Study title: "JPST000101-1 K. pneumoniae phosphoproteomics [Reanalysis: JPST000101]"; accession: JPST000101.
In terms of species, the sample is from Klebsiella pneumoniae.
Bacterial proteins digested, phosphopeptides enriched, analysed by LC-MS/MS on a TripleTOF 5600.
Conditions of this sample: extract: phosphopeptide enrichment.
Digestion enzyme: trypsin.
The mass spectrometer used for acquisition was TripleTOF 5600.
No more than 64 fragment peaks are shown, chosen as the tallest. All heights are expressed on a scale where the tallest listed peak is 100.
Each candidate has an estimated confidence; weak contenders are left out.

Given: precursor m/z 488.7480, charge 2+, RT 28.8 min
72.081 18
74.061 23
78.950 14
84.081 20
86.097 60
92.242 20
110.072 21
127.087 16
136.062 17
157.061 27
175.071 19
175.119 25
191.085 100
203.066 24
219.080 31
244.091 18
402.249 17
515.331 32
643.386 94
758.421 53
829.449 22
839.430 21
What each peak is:
m/z 175.119: y_1
m/z 402.249: y_3
m/z 515.331: y_4
m/z 643.386: y_6
m/z 758.421: y_7
m/z 829.449: y_8
m/z 219.080: b_2
m/z 191.085: a_2
m/z 244.091: int. ADG
m/z 86.097: immonium L/I
Match: M(ox)ADGALLNR (near certain, 99%)
Chemical formula: C39H69N13O14S; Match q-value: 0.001; Residues whose order the peaks leave open: G4-A5, L7-N8